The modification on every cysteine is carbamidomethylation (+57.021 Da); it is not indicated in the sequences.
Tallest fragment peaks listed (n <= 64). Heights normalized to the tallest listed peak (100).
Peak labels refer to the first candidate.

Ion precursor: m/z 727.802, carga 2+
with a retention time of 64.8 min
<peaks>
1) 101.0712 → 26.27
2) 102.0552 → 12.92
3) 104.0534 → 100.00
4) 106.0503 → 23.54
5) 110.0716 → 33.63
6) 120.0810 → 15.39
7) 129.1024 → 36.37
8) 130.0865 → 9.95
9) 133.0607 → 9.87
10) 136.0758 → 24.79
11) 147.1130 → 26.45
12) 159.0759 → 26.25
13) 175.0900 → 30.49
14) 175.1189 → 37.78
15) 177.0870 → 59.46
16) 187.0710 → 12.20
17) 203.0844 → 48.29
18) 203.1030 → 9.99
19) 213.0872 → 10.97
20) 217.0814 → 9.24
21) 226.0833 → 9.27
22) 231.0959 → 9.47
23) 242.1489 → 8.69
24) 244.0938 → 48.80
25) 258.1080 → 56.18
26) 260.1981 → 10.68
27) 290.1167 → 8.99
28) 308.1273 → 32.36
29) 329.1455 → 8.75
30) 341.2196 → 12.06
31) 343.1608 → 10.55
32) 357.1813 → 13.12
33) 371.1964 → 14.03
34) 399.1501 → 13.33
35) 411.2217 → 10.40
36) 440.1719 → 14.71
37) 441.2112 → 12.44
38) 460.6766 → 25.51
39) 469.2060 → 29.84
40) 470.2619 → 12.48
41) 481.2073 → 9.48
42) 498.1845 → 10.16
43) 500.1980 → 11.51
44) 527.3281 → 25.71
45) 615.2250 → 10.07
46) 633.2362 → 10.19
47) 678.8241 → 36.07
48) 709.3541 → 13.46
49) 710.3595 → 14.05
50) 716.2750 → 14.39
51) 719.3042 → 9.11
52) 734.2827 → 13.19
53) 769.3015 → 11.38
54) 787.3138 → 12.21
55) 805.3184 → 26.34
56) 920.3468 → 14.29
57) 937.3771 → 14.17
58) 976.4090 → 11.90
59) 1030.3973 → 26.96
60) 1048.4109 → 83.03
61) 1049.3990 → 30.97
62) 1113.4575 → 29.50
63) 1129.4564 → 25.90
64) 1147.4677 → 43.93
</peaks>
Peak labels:
mz,ion
101.07,immonium Q
102.06,a1
104.05,immonium M
106.05,y1
159.08,y2-18
175.09,int. MA-28
177.09,y2
187.07,int. AD
203.08,int. MA
203.10,a2
213.09,b2-18
217.08,int. DT
231.10,b2
244.09,int. DQ
290.12,y3-18
308.13,y3
343.16,int. DQV
399.15,b4-18
500.20,b5-18
615.23,b6-18
633.24,b6
716.28,b7-18
734.28,b7
787.31,b8-18
805.32,b8
920.35,b9
1030.40,b10-18
1048.41,b10
1129.46,b11-18
1147.47,b11
Peptide: ETADTDTADQVMAS, 99%
Molecular formula: C56H91N15O28S
Calculated monoisotopic mass: 1453.5879 Da
Matched intensity: 55%
Bond coverage: 9 of 13
Peptide ends: one end was not made by the enzyme
Residues the ladder does not order: E1-T2, A3-D6

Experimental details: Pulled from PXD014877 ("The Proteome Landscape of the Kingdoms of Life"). Sample details: organism: Gallus gallus; fraction: high-pH fraction 7. The proteins had been digested by trypsin. Acquired on Q Exactive with HCD.